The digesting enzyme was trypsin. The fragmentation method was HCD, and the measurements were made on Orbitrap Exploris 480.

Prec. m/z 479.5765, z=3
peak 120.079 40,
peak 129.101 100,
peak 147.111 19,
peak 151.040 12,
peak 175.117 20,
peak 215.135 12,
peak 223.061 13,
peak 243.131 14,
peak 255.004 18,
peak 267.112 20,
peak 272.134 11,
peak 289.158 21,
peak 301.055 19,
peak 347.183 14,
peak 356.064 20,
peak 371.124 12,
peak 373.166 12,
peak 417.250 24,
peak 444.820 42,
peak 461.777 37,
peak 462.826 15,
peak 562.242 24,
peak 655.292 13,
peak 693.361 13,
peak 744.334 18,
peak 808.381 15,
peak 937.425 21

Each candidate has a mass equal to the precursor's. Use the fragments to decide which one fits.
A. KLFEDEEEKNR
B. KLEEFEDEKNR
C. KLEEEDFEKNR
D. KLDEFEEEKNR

Answer: C

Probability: 90%
Peaks accounted for:
120.079  imm(F)
175.117  y1
272.134  y2-NH3
289.158  y2
347.183  y5 2+
417.250  y3
693.361  y5
744.334  b6
808.381  y6
937.425  y7